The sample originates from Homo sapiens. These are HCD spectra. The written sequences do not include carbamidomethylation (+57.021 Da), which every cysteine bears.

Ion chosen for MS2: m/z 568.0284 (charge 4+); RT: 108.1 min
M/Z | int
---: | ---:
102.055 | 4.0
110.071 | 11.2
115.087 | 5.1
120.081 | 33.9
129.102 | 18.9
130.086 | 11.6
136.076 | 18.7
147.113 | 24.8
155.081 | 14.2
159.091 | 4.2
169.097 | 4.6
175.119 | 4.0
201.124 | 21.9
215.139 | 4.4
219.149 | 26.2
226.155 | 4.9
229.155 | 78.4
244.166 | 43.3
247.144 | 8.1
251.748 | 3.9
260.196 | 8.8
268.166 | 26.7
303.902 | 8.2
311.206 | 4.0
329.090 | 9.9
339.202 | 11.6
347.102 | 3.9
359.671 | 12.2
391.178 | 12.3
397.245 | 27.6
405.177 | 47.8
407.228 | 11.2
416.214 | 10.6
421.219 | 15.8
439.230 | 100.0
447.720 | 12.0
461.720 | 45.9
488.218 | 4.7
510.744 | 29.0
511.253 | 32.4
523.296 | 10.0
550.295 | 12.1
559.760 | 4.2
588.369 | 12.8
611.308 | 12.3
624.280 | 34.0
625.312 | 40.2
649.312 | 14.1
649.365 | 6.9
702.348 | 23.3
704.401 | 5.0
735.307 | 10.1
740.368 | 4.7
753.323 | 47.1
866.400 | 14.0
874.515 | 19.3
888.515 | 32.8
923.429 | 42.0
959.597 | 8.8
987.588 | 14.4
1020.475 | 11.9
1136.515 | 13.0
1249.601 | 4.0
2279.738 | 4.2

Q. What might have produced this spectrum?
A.
* RNPSGHCLVDLPGLEGCYPK (prob. 99%)

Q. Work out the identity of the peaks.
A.
147.113,y1
244.166,y2
407.228,y3
624.280,y5
753.323,y6
866.400,y7
923.429,y8
1020.475,y9
510.744,y9++
649.312,b6
405.177,b7++
461.720,b8++
511.253,b9++
1136.515,b10
1249.601,b11
625.312,b11++
702.348,b13++
129.102,y1-H2O
130.086,y1-NH3
226.155,y2-H2O
735.307,y6-H2O
559.760,b10-H2O++
155.081,int PG
268.166,int LPG
329.090,int EGC-H2O
347.102,int EGC
488.218,int CLVD
102.055,immonium E
110.071,immonium H
136.076,immonium Y